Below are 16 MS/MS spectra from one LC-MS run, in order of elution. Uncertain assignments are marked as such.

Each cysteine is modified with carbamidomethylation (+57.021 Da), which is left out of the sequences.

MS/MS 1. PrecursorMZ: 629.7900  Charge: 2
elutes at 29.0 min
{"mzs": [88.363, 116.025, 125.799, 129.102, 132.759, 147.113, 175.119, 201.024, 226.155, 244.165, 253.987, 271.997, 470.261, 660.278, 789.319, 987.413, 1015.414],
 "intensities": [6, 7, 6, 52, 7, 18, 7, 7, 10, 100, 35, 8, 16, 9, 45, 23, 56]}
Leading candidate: RDEQMEPEPK
Confidence: strong
Elemental formula: C51H83N15O20S
Peaks accounted for: 147.113 is y1 +K | 244.165 is y2 +P | 470.261 is y4 +PE | 660.278 is b5 | 789.319 is b6 +E | 1015.414 is b8 +PE | 129.102 is y1-H2O | 226.155 is y2-H2O | 987.413 is a8

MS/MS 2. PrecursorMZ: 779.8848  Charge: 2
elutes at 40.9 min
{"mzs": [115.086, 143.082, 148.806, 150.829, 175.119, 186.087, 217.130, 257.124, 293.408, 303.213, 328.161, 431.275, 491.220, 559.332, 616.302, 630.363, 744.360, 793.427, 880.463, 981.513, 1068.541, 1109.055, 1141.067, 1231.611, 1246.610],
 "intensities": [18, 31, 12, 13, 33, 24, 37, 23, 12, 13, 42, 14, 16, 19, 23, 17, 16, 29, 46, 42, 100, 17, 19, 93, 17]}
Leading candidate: AAGQYSTSYAQQKR
Confidence: very strong
Elemental formula: C66H103N21O23
Peaks accounted for: 175.119 is y1 +R | 303.213 is y2 +K | 431.275 is y3 +Q | 559.332 is y4 +Q | 630.363 is y5 +A | 793.427 is y6 +Y | 880.463 is y7 +S | 981.513 is y8 +T | 1068.541 is y9 +S | 1231.611 is y10 +Y | 616.302 is y10++ | 744.360 is y13++ +AGQ | 143.082 is b2 +AA | 328.161 is b4 +GQ | 491.220 is b5 +Y | 115.086 is a2 | 186.087 is GQ internal | 257.124 is QQ internal

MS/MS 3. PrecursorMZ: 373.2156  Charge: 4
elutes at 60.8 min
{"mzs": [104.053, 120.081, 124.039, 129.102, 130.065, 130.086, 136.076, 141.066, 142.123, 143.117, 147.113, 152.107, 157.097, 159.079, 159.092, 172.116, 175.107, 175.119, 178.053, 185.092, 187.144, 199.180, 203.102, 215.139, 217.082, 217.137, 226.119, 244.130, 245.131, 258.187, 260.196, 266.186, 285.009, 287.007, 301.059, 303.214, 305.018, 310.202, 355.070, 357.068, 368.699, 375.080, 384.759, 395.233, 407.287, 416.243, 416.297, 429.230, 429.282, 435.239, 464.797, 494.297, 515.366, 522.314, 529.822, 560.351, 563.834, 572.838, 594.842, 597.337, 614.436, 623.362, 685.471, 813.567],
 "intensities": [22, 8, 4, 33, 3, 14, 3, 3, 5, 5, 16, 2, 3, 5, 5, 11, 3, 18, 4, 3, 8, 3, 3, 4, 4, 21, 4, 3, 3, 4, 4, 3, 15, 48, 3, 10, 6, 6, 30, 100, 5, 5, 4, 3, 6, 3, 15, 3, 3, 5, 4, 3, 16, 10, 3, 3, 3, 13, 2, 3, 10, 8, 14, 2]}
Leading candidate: MLTTDDKAVVLKR
Confidence: very strong
Elemental formula: C64H116N18O20S
Peaks accounted for: 175.119 is y1 +R | 303.214 is y2 +K | 416.297 is y3 +L | 515.366 is y4 +V | 258.187 is y4++ | 614.436 is y5 +V | 685.471 is y6 +A | 813.567 is y7 +K | 407.287 is y7++ | 464.797 is y8++ +D | 310.202 is y8+++ | 522.314 is y9++ +D | 572.838 is y10++ +T | 623.362 is y11++ +T | 245.131 is b2 +ML | 563.834 is y10-H2O++ | 217.137 is a2 | 104.053 is imm M

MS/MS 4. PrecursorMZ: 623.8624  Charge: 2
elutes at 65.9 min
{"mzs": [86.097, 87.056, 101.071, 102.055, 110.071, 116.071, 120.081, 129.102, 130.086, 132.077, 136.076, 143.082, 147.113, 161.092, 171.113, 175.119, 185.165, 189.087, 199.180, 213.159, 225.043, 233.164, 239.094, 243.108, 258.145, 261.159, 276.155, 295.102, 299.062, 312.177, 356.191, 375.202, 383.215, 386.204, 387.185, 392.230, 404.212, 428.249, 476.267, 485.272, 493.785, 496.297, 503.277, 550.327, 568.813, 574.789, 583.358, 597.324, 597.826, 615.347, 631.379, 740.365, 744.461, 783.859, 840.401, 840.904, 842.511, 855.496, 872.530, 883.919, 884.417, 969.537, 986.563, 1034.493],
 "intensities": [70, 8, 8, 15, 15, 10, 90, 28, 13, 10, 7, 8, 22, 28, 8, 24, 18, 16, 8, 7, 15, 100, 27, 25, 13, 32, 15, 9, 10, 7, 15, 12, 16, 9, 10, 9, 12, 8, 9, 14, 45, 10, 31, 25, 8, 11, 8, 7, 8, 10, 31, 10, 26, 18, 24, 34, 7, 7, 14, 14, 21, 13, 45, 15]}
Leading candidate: FLNQIKVQEK
Confidence: very strong
Elemental formula: C57H95N15O16
Peaks accounted for: 147.113 is y1 +K | 276.155 is y2 +E | 404.212 is y3 +Q | 503.277 is y4 +V | 631.379 is y5 +K | 744.461 is y6 +I | 986.563 is y8 +NQ | 493.785 is y8++ | 550.327 is y9++ +L | 261.159 is b2 +FL | 375.202 is b3 +N | 129.102 is y1-H2O | 130.086 is y1-NH3 | 258.145 is y2-H2O | 386.204 is y3-H2O | 387.185 is y3-NH3 | 485.272 is y4-H2O | 855.496 is y7-NH3 | 428.249 is y7-NH3++ | 969.537 is y8-NH3 | 233.164 is a2 | 615.347 is parent-NH3++ | 243.108 is NQ internal | 356.191 is LNQ internal | 86.097 is imm L/I | 87.056 is imm N | 101.071 is imm Q | 102.055 is imm E | 120.081 is imm F

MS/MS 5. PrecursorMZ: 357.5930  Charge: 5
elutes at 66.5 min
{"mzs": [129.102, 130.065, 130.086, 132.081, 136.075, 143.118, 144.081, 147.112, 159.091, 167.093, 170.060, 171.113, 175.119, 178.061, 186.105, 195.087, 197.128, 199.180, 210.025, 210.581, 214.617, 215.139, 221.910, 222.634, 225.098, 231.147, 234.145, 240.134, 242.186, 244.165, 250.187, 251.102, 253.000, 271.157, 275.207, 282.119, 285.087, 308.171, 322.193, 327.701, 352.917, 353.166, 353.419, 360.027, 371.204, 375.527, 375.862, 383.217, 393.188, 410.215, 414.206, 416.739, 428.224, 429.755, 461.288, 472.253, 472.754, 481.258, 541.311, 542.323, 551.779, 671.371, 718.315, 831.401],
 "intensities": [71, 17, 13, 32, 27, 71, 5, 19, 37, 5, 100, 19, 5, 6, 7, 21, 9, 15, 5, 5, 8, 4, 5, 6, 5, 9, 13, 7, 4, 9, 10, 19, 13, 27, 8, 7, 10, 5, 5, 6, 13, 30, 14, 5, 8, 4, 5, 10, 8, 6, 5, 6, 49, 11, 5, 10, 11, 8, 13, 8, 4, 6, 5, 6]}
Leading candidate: GILKKGDECELLGHSK
Confidence: strong
Elemental formula: C76H130N22O25S
Peaks accounted for: 147.112 is y1 +K | 234.145 is y2 +S | 371.204 is y3 +H | 186.105 is y3++ | 428.224 is y4 +G | 214.617 is y4++ | 541.311 is y5 +L | 271.157 is y5++ | 327.701 is y6++ +L | 171.113 is b2 +GI | 129.102 is y1-H2O | 130.086 is y1-NH3 | 410.215 is y4-H2O | 383.217 is y7-H2O++ | 143.118 is a2 | 282.119 is GHS internal | 308.171 is LGH internal

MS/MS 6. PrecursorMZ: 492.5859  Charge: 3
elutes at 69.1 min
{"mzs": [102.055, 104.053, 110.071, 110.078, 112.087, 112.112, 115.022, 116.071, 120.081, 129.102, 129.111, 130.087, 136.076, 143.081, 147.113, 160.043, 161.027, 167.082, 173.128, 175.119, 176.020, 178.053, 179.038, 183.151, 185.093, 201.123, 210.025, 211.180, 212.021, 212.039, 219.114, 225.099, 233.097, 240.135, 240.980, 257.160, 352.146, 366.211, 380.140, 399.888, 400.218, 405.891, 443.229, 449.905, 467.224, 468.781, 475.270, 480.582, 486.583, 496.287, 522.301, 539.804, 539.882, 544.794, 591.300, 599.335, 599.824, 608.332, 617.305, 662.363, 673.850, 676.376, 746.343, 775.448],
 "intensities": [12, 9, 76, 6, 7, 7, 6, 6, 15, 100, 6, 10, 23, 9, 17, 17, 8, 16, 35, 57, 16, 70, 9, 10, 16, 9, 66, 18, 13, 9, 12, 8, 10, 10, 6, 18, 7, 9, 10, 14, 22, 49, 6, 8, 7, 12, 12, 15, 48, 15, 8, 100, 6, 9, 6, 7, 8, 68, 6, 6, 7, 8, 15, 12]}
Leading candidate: EMHSLRAEALYR
Confidence: very strong
Elemental formula: C63H102N20O19S
Peaks accounted for: 175.119 is y1 +R | 522.301 is y4 +ALY | 496.287 is y8++ | 539.804 is y9++ +S | 608.332 is y10++ +H | 405.891 is y10+++ | 673.850 is y11++ +M | 599.824 is y10-NH3++ | 380.140 is b3-H2O | 102.055 is a1 | 233.097 is a2 | 486.583 is parent-H2O+++ | 104.053 is imm M | 110.071 is imm H | 112.087 is imm R-NH3 | 136.076 is imm Y

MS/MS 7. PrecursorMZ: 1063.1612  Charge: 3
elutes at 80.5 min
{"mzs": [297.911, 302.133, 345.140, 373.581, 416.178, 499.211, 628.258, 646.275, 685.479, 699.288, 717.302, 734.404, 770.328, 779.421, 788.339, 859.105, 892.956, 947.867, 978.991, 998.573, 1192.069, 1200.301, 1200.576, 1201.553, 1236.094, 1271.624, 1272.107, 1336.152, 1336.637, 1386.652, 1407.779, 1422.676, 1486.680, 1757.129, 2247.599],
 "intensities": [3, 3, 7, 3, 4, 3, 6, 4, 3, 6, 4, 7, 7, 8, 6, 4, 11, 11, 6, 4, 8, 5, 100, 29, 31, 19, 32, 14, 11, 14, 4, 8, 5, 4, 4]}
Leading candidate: SQEATEAAPSCVGDMADTPRDAGLKQAPASR
Confidence: strong
Elemental formula: C128H211N41O50S2
Peaks accounted for: 998.573 is y10 | 734.404 is y14++ | 892.956 is y17++ +MAD | 978.991 is y19++ +GD | 1200.576 is y23++ | 1236.094 is y24++ +A | 1271.624 is y25++ +A | 1336.152 is y26++ +E | 1386.652 is y27++ +T | 1486.680 is y29++ +EA | 345.140 is b3 +SQE | 416.178 is b4 +A | 646.275 is b6 +TE | 717.302 is b7 +A | 788.339 is b8 +A | 1192.069 is y23-NH3++ | 499.211 is b5-H2O | 628.258 is b6-H2O | 699.288 is b7-H2O | 770.328 is b8-H2O | 302.133 is EAT internal

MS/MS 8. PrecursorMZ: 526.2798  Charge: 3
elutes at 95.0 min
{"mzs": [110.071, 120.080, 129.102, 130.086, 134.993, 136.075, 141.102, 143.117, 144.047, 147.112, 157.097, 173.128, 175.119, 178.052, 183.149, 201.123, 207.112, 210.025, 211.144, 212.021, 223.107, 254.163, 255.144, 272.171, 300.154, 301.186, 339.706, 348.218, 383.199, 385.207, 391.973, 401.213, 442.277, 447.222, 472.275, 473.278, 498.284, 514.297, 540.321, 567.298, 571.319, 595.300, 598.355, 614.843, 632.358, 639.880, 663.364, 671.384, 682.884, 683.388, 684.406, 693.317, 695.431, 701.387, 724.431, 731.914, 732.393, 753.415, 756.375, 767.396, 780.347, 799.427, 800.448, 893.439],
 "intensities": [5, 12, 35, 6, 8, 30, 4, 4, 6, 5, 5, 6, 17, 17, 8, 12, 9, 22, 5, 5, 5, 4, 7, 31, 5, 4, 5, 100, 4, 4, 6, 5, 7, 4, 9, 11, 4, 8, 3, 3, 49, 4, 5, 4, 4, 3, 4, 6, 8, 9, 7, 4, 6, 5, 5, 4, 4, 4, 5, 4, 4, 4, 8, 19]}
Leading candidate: LSSKGSFADLGLEPR
Confidence: strong
Elemental formula: C69H113N19O23
Peaks accounted for: 175.119 is y1 +R | 272.171 is y2 +P | 401.213 is y3 +E | 514.297 is y4 +L | 571.319 is y5 +G | 684.406 is y6 +L | 799.427 is y7 +D | 201.123 is b2 +LS | 893.439 is b9 | 447.222 is b9++ | 254.163 is y2-H2O | 255.144 is y2-NH3 | 383.199 is y3-H2O | 173.128 is a2 | 300.154 is ADL internal | 120.080 is imm F

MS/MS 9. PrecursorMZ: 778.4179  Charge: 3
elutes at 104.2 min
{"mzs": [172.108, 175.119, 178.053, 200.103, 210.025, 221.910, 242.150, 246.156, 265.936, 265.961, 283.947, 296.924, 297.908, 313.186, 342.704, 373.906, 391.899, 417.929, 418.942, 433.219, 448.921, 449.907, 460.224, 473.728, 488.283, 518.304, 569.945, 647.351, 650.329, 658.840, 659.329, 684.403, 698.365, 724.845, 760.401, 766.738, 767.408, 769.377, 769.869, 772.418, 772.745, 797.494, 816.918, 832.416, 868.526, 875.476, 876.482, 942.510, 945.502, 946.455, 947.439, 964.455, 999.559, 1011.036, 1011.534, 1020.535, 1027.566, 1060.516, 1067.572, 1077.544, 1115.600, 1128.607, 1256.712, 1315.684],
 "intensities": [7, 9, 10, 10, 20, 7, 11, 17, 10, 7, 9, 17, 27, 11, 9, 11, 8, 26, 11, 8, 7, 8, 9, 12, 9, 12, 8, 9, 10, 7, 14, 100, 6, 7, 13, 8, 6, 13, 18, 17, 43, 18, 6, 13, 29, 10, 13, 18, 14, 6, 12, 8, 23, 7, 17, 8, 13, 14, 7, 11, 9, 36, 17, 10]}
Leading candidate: QALHSGQNQLKEMAIPVLEAR
Confidence: very strong
Elemental formula: C100H169N31O31S
Peaks accounted for: 175.119 is y1 +R | 246.156 is y2 +A | 488.283 is y4 +LE | 684.403 is y6 +PV | 342.704 is y6++ | 797.494 is y7 +I | 868.526 is y8 +A | 999.559 is y9 +M | 1128.607 is y10 +E | 1256.712 is y11 +K | 942.510 is y17++ | 1011.036 is y18++ +H | 1067.572 is y19++ +L | 200.103 is b2 +QA | 313.186 is b3 +L | 964.455 is b9 | 1077.544 is b10 +L | 433.219 is b4-NH3 | 946.455 is b9-H2O | 947.439 is b9-NH3 | 473.728 is b9-H2O++ | 1060.516 is b10-NH3 | 658.840 is b12-H2O++ | 659.329 is b12-NH3++ | 724.845 is b13-NH3++ | 816.918 is b15-NH3++ | 172.108 is a2 | 772.418 is parent-H2O+++ | 772.745 is parent-NH3+++ | 242.150 is QL internal | 460.224 is KEMA internal | 1011.534 is y18++ isotope

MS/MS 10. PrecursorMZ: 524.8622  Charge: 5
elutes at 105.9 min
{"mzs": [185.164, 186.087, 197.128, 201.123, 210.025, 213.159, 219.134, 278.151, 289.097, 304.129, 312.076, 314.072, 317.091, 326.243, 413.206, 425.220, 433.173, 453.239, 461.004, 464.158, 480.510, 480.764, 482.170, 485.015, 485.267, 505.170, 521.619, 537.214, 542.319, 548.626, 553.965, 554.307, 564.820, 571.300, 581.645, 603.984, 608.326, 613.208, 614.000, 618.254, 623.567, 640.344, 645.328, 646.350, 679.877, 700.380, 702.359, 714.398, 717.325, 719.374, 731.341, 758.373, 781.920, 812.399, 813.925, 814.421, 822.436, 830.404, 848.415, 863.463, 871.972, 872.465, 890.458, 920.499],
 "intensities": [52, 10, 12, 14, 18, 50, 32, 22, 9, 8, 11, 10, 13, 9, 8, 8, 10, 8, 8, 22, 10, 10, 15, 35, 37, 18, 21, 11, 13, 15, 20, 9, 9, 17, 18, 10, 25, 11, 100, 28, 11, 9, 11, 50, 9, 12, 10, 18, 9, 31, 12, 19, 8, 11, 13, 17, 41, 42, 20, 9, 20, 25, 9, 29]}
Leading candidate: CSSFMAPPVTDLGELRRRPGDMK
Confidence: strong
Elemental formula: C110H182N34O34S3
Peaks accounted for: 278.151 is y2 +MK | 564.820 is y9++ | 714.398 is y12++ +LGE | 822.436 is y14++ +TD | 548.626 is y14+++ | 871.972 is y15++ +V | 581.645 is y15+++ | 920.499 is y16++ +P | 614.000 is y16+++ | 646.350 is y17+++ +P | 482.170 is b4 | 613.208 is b5 +M | 433.173 is y4-NH3 | 813.925 is y14-NH3++ | 863.463 is y15-NH3++ | 317.091 is b3-H2O | 464.158 is b4-H2O | 413.206 is PVTD internal | 814.421 is y14-NH3++ isotope

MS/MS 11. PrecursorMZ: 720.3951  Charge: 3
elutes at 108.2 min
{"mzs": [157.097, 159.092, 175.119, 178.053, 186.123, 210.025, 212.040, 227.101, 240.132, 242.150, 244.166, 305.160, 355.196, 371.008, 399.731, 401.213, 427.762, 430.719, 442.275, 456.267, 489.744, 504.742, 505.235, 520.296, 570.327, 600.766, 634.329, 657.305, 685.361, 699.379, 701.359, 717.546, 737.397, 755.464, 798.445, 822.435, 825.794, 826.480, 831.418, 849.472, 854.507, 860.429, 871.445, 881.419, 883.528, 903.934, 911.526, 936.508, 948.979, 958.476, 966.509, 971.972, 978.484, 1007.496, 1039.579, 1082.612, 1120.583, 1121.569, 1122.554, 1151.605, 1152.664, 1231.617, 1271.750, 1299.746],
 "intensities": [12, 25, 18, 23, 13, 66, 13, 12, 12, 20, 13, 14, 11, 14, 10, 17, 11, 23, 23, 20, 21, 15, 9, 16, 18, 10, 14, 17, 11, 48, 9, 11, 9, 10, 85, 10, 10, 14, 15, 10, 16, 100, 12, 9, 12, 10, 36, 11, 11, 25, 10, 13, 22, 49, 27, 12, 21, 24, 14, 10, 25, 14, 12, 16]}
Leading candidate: ARALGTEVIQLFPEKGNMGK
Confidence: strong
Elemental formula: C95H159N27O28S
Peaks accounted for: 634.329 is y6 | 860.429 is y8 +PE | 430.719 is y8++ | 1007.496 is y9 +F | 1120.583 is y10 +L | 966.509 is y18++ | 570.327 is b6 | 699.379 is b7 +E | 798.445 is b8 +V | 399.731 is b8++ | 911.526 is b9 +I | 456.267 is b9++ | 1039.579 is b10 +Q | 520.296 is b10++ | 1152.664 is b11 +L | 1299.746 is b12 +F | 186.123 is y2-H2O | 1231.617 is y11-NH3 | 883.528 is a9 | 1271.750 is a12 | 227.101 is PE internal | 242.150 is IQ internal | 355.196 is PEK internal | 657.305 is PEKGNM internal
Probable second peptide in the scan: SQHERDPWYSWDQPGLR, 3+, precursor 719.67. Ions: 175.119 is y1 | 442.275 is y4 | 685.361 is y6 | 871.445 is y7 | 958.476 is y8

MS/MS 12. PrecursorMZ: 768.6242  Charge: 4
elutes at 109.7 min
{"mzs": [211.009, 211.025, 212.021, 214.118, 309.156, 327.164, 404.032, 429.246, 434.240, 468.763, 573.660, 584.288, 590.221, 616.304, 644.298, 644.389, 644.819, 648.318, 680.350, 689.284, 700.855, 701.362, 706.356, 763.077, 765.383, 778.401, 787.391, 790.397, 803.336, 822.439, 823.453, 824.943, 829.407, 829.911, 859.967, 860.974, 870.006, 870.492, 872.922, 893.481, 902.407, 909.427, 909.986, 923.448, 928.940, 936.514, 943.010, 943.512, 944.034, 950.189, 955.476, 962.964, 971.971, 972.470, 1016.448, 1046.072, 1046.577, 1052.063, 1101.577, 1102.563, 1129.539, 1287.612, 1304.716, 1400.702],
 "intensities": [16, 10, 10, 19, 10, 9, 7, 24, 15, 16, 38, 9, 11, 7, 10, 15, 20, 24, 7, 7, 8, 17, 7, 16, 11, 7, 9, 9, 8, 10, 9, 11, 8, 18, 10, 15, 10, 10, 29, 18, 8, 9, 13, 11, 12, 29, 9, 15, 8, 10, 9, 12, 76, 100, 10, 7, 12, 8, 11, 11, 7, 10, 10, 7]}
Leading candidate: GSDCGIVNVNIPTSGAEIGGAFGGEKHTGGGR
Confidence: strong
Elemental formula: C127H203N41O46S
Peaks accounted for: 584.288 is y6 | 955.476 is y10 | 1287.612 is y14 | 1400.702 is y15 +I | 700.855 is y15++ | 765.383 is y16++ +E | 829.407 is y18++ +GA | 872.922 is y19++ +S | 923.448 is y20++ +T | 971.971 is y21++ +P | 648.318 is y21+++ | 590.221 is b6 | 689.284 is b7 +V | 803.336 is b8 +N | 902.407 is b9 +V | 1016.448 is b10 +N | 1129.539 is b11 +I | 909.427 is b28+++ | 962.964 is y21-H2O++ | 972.470 is y21++ isotope

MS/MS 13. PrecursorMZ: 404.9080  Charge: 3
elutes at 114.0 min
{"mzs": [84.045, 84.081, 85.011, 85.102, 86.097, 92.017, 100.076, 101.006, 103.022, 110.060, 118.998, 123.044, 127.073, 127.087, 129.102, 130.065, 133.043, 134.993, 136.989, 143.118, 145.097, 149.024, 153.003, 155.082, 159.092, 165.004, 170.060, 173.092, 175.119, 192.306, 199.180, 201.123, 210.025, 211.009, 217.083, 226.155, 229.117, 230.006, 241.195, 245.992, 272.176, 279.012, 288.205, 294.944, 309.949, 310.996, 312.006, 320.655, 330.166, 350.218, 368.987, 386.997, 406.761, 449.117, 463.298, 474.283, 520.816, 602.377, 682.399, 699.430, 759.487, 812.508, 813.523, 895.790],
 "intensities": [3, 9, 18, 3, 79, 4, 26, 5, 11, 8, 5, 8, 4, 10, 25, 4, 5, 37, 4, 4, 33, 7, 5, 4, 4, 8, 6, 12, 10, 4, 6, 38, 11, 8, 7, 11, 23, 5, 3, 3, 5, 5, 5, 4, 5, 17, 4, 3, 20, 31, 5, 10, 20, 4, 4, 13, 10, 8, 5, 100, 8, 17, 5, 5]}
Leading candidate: ATDILPKWLR
Confidence: very strong
Elemental formula: C57H93N15O14
Peaks accounted for: 175.119 is y1 +R | 288.205 is y2 +L | 474.283 is y3 +W | 602.377 is y4 +K | 699.430 is y5 +P | 350.218 is y5++ | 812.508 is y6 +L | 406.761 is y6++ | 463.298 is y7++ +I | 520.816 is y8++ +D | 173.092 is b2 +AT | 682.399 is y5-NH3 | 155.082 is b2-H2O | 145.097 is a2 | 201.123 is DI-CO internal | 217.083 is TD internal | 226.155 is PK internal | 229.117 is DI internal | 330.166 is TDI internal | 84.081 is imm K-NH3 | 86.097 is imm L/I | 159.092 is imm W

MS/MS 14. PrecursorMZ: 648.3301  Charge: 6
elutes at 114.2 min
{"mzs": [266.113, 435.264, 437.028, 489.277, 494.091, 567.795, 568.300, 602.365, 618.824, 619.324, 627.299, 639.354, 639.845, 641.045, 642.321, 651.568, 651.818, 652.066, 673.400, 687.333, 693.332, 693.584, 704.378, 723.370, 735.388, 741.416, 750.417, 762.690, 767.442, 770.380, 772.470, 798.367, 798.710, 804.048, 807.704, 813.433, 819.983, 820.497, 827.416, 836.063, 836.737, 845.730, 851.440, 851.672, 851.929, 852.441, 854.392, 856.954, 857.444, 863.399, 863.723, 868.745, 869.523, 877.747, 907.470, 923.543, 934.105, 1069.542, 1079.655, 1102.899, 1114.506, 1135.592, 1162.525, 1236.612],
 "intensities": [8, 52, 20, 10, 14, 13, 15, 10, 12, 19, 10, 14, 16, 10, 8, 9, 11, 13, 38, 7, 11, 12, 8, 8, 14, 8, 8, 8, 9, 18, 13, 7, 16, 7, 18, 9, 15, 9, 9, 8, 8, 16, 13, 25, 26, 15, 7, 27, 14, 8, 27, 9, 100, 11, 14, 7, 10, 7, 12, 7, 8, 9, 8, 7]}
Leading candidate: TVQGPPTSDDIFEREYKYGAHNYHPLPVALERGK
Confidence: weak
Peaks accounted for: 489.277 is y4 | 602.365 is y5 +L | 673.400 is y6 +A | 772.470 is y7 +V | 869.523 is y8 +P | 435.264 is y8++ | 1079.655 is y10 +PL | 836.063 is b22+++

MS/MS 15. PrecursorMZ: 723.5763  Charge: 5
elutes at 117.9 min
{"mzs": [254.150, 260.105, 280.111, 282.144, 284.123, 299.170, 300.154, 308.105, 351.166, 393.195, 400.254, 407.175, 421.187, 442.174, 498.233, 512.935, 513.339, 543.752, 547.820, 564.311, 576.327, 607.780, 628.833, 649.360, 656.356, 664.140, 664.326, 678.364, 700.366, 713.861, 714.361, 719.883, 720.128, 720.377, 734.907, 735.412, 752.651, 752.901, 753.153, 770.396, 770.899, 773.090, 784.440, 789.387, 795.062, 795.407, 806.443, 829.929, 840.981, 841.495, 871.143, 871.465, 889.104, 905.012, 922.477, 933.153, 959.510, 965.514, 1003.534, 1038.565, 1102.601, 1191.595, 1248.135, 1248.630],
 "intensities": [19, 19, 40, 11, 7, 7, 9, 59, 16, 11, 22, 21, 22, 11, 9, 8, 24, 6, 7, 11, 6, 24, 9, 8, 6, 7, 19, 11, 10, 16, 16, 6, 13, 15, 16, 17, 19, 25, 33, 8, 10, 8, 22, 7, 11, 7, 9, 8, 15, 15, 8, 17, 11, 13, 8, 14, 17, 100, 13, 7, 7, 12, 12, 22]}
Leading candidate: EAVCFIPGEGHTLQEHQIVLVEGGRTQDLPGVK
Confidence: strong
Elemental formula: C158H253N45O50S
Peaks accounted for: 400.254 is y4 | 513.339 is y5 +L | 564.311 is y11++ | 628.833 is y12++ +E | 678.364 is y13++ +V | 734.907 is y14++ +L | 784.440 is y15++ +V | 840.981 is y16++ +I | 905.012 is y17++ +Q | 649.360 is y18+++ +H | 806.443 is y22+++ | 871.143 is y24+++ +GH | 933.153 is y26+++ +GE | 965.514 is y27+++ +P | 300.154 is b3 +EAV | 282.144 is b3-H2O | 442.174 is b4-H2O | 254.150 is PGV internal | 284.123 is PGE internal | 407.175 is VCF internal | 421.187 is CFI internal | 735.412 is y14++ isotope

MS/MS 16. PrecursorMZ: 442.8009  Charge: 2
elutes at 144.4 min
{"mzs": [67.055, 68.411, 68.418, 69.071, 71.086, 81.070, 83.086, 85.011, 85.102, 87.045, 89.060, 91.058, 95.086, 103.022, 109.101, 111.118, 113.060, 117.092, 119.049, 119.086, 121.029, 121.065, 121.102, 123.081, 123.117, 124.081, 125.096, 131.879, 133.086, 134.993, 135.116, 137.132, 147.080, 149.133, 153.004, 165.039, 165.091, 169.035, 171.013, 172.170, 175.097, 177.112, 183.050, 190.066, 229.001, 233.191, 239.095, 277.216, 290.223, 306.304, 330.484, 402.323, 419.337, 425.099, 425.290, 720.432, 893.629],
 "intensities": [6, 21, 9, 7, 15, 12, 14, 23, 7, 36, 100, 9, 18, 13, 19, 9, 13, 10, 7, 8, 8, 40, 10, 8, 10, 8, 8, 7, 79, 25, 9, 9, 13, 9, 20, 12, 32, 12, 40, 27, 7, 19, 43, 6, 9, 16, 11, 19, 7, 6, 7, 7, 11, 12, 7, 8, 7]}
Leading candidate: KPAKSILK
Confidence: weak
Peaks accounted for: 425.290 is b4

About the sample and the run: The study's record names Homo sapiens and Mus musculus. Digestion was done with trypsin. The experiment used Q Exactive as its mass spectrometer.